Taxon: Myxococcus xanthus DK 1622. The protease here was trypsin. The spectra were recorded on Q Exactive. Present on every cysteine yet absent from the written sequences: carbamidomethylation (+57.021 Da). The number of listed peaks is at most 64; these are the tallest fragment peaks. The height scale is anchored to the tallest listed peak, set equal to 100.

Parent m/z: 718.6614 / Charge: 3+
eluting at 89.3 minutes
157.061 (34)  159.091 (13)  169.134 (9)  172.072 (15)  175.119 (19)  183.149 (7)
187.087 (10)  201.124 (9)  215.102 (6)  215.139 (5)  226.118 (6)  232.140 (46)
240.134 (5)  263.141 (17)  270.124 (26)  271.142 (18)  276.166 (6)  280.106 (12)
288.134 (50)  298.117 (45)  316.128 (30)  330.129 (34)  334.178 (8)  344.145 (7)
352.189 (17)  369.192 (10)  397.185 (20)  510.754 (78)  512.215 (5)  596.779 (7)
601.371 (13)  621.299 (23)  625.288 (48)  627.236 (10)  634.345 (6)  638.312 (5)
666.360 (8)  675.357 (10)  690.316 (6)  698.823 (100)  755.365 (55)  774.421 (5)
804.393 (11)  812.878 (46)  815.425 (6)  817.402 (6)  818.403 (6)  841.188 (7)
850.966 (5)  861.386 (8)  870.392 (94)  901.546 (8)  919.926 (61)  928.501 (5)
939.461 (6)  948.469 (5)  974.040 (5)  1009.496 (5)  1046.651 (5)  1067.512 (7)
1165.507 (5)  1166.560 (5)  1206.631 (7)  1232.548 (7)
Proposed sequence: EWVDDIFGGDWGRPYEGR, 99%
Error: +1.0 ppm
Backbone bonds with an ion: 11 of 17
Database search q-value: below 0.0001
From protein: Peptidase, M16 (Pitrilysin) family (MXAN_1141, Q1DD72)
Residues: 266-283
Organism: Myxococcus xanthus
Precursor neutral mass: 2152.962 Da
Residues the ladder does not order: E1-W2, G9-D10, W11-R13, P14-E16
Annotated peaks: 159.091 W immonium; 175.119 y1; 215.102 internal-VD; 232.140 y2; 288.134 a2; 298.117 b2-H2O; 316.128 b2; 330.129 internal-VDD; 344.145 internal-DDI; 397.185 b3-H2O; 510.754 y8++; 512.215 b4-H2O; 596.779 y10++; 621.299 y5; 625.288 y11++; 627.236 b5-H2O; 690.316 y12-NH3++; 698.823 y12++; 755.365 y13++; 812.878 y14++; 817.402 y7-NH3; 818.403 y7-NH3 M+1; 861.386 y15-H2O++; 870.392 y15++; 919.926 y16++; 1232.548 y11-NH3
Likely co-fragmented peptide: GNVVQAMVAYAEGK, 2+, precursor 718.86. Ions: 172.072 b2; 271.142 b3; 638.312 y6; 939.461 y9; 1067.512 y10